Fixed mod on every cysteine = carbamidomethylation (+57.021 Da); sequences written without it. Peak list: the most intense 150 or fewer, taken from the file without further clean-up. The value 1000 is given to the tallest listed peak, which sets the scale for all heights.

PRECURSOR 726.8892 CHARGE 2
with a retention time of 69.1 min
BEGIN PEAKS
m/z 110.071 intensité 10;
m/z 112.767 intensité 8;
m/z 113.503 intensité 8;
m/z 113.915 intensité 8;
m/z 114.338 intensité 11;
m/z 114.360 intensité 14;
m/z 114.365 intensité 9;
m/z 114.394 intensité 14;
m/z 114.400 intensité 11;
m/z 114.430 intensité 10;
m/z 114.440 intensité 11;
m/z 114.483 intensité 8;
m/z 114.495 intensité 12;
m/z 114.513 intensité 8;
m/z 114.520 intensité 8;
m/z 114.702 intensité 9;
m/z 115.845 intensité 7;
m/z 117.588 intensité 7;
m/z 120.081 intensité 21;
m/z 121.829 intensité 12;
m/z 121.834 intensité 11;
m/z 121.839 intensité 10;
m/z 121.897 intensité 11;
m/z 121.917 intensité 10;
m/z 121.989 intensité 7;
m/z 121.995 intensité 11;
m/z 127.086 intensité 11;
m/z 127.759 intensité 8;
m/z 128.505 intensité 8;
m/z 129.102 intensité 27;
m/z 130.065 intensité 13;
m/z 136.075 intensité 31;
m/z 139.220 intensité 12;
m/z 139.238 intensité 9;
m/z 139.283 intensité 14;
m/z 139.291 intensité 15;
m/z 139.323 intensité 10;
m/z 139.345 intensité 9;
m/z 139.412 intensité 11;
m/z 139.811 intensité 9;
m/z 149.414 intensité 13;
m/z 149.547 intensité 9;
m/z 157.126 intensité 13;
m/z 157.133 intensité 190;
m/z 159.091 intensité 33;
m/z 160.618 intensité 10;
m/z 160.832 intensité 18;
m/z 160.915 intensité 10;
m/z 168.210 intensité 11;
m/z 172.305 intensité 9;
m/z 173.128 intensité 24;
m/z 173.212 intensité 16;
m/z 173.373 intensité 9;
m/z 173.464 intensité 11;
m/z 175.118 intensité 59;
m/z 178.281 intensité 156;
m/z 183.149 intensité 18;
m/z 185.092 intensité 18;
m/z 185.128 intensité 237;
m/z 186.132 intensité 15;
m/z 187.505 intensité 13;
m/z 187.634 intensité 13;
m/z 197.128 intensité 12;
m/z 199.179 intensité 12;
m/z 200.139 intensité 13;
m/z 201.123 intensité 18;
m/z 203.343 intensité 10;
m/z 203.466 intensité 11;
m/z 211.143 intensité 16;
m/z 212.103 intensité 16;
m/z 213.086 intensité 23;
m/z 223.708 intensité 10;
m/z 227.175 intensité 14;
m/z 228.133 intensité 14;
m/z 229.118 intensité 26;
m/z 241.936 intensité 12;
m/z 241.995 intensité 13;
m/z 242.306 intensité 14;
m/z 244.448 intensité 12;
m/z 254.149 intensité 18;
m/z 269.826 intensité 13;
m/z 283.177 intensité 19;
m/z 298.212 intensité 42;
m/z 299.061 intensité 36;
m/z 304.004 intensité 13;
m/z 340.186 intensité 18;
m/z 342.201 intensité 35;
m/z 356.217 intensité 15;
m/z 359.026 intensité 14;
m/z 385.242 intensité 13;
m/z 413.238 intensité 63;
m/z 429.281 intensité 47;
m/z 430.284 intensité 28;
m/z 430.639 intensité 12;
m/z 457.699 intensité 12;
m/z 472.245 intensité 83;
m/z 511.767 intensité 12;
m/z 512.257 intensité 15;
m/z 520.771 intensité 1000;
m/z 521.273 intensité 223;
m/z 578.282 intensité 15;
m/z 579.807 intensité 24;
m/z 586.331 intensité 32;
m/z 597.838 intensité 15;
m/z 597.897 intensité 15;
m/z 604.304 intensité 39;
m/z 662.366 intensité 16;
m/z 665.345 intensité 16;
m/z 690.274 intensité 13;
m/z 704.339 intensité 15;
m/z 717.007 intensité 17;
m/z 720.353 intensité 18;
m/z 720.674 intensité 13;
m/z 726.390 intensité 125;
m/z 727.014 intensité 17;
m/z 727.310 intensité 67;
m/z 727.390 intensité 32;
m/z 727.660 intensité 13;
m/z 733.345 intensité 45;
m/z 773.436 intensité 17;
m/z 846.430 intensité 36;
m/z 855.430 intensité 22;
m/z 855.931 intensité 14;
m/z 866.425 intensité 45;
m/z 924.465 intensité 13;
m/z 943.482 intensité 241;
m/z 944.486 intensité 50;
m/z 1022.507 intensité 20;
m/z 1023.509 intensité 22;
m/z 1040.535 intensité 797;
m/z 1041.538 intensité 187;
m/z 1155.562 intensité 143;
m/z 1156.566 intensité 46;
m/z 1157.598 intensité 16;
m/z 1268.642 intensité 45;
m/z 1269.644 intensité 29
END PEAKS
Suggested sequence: ALLDPPLELNSDR (99%)
Modifications: none; Calculated monoisotopic mass: 1451.7620 Da; Precursor mass error: +1.3 ppm; Bond coverage: 8 of 12; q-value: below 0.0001; Observed mass: 1451.764 Da; Stretches of unproven order: A1-L2, L9-D12
Peak annotations: 157.13 -> a2+; 175.12 -> y1+; 183.15 -> PL-CO internal; 185.09 -> DP-CO internal; 185.13 -> b2+; 186.13 -> b2+ 13C; 199.18 -> LL-CO internal; 200.14 -> LN-CO internal; 201.12 -> LD-CO internal; 211.14 -> PL internal; 213.09 -> DP internal; 227.18 -> LL internal; 228.13 -> LN internal; 229.12 -> LD internal; 298.21 -> b3+; 340.19 -> PLE internal; 342.20 -> LLD internal; 356.22 -> LEL internal; 385.24 -> a4+; 413.24 -> b4+; 472.25 -> y8++; 511.77 -> y9-H2O++; 512.26 -> y9-NH3++; 520.77 -> y9++; 521.27 -> y9++ 13C; 578.28 -> y10++; 604.30 -> y5+; 733.35 -> y6+; 846.43 -> y7+; 943.48 -> y8+; 944.49 -> y8+ 13C; 1023.51 -> y9-NH3+; 1040.54 -> y9+; 1041.54 -> y9+ 13C; 1155.56 -> y10+; 1156.57 -> y10+ 13C; 1268.64 -> y11+; 1269.64 -> y11+ 13C

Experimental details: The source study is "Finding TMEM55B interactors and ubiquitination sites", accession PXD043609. In terms of species, the sample is from Homo sapiens. Sample details: strain: U2OS; material: cells; genotype: overexpression of TMEM55B-GFP; extract: GFP immunoprecipitation, gel bands. The sample was digested using trypsin. Measured on Orbitrap Fusion Lumos (HCD).